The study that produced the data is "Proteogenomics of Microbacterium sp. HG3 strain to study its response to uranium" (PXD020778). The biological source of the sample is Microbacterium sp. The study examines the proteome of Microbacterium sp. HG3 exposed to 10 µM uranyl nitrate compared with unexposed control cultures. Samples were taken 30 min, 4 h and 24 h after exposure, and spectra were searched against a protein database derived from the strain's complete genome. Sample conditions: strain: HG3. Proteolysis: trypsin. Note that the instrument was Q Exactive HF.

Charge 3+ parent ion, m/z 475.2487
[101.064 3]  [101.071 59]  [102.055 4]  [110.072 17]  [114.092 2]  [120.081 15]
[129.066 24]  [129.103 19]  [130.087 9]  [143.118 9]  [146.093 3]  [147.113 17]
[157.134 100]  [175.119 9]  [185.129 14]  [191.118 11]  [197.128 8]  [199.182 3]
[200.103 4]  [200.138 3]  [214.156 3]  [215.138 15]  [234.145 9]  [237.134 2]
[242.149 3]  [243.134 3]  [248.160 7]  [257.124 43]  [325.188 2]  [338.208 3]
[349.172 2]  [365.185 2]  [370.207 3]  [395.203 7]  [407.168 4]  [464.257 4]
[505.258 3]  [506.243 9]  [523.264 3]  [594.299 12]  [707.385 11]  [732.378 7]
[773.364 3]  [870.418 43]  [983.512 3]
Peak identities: 157.134 is a2 | 101.071 is imm. Q | 870.418 is y8 | 257.124 is internal GAQ | 129.066 is internal GA | 129.103 is y1-18 | 110.072 is imm. H | 147.113 is y1 | 185.129 is b2 | 130.087 is y1-17 | 200.103 is internal AQ | 407.168 is internal PGHD | 464.257 is y4 | 242.149 is b3 | 214.156 is a3 | 773.364 is y7 | 983.512 is y9 | 370.207 is internal IGAQ | 365.185 is y3
Ranked matches:
* AIGAQLPGHDVSMK	0.99
PTMs: none
Chemical formula: C61H102N18O19S
Precursor mass error: -3.3 ppm
Observed mass: 1422.724 Da
Order taken from the database: A1-I2, A4-Q5, G8-D10, S12-M13